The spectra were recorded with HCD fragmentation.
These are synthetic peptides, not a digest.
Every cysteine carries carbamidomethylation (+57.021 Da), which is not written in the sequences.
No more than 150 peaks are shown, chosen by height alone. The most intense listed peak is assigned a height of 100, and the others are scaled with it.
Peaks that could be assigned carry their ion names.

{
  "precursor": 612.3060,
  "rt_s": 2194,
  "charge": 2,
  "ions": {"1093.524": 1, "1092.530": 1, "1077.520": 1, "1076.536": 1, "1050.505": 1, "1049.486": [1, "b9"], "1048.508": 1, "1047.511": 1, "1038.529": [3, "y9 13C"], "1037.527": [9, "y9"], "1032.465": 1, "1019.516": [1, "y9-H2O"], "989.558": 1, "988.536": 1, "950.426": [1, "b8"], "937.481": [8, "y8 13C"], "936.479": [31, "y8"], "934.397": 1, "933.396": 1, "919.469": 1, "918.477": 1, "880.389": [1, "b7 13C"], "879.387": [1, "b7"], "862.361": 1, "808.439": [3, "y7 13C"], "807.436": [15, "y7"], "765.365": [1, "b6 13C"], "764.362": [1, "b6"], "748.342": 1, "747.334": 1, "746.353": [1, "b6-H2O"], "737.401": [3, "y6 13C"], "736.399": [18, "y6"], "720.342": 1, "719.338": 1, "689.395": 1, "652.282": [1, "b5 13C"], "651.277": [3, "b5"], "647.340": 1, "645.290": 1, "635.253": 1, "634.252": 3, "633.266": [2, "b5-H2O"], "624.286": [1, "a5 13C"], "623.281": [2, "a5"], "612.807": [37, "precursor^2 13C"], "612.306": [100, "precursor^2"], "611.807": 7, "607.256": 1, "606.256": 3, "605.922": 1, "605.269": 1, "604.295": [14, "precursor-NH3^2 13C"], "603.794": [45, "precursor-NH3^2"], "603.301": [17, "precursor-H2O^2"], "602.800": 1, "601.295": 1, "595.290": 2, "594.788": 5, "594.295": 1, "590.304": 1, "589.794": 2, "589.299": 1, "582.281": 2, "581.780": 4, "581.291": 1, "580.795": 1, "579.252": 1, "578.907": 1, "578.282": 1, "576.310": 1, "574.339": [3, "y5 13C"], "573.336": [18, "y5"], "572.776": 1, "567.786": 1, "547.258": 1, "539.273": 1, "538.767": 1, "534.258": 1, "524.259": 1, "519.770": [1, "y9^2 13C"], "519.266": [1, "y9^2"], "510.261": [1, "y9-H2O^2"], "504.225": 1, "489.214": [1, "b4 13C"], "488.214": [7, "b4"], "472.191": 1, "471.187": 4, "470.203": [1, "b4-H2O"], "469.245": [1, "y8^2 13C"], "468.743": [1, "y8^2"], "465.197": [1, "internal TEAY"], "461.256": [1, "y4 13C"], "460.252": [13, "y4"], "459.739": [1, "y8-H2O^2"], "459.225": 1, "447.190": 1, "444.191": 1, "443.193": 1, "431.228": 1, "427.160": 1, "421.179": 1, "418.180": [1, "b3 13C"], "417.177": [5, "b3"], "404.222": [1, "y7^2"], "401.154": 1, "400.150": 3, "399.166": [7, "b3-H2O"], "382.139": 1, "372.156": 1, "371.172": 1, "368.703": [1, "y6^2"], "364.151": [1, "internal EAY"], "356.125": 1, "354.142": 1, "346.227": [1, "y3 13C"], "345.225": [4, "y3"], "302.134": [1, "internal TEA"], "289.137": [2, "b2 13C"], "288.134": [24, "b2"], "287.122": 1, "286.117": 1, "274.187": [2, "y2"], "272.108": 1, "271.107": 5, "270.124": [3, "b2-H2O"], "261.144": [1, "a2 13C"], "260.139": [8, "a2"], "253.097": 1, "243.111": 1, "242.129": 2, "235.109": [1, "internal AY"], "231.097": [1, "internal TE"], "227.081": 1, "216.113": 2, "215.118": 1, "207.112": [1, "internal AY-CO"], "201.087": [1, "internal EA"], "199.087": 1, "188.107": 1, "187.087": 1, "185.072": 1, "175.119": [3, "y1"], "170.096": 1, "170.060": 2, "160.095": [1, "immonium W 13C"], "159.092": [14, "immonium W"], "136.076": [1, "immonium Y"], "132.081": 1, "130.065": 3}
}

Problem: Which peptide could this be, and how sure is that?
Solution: WTEAYIDAVR, near certain, 99%

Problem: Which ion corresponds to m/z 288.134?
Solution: Peak m/z 288.134 -> b2: the first 2 residues (WT), charge 1+.

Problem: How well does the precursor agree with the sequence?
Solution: m/z calculated: 612.3064. Resulting error: -0.6 ppm.

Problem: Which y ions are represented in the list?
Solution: y1, y2, y3, y4, y5, y6, y7, y8 and y9.

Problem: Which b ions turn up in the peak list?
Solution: b2, b3, b4, b5, b6, b7, b8 and b9.